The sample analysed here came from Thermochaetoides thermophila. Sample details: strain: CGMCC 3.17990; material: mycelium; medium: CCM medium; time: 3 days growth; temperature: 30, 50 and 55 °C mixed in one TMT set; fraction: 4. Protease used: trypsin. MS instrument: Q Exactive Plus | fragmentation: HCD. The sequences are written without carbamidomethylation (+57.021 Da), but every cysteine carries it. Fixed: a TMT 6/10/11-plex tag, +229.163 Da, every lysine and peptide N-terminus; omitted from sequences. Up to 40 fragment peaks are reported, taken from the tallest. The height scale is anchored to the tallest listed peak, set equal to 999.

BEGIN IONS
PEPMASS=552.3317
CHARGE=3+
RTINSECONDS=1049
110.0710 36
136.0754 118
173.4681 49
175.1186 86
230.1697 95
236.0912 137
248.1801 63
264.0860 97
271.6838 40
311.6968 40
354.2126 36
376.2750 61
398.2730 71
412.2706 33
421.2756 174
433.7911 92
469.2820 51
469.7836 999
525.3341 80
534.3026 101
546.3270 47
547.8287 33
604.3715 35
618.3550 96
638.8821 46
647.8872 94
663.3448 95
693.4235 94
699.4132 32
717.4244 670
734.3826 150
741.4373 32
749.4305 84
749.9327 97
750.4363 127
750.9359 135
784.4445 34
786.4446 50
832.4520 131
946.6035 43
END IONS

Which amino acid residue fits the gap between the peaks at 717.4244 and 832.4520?
Taking the difference yields 115.0276, in agreement with asparagine (N) with deamidation, residue mass 115.0269.

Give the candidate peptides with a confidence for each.
GVRPAIN[+0.9840]VGLSVSR
Confidence in the match: very strong

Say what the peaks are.
175.1186 y1, 230.1697 whole tag, 271.6838 b3++, 311.6968 b4-NH3++, 412.2706 b6++, 469.7836 b7++, 525.3341 b3-NH3, 546.3270 parent-H2O+++, 547.8287 b9++, 604.3715 b10++, 618.3550 y6, 638.8821 b11-H2O++, 647.8872 b11++, 693.4235 b5-NH3, 699.4132 y7-H2O, 717.4244 y7, 832.4520 y8

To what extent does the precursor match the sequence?
The m/z calculates to 552.3316, so the error is +0.2 ppm.

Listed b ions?
b3, b6, b7, b9, b10 and b11.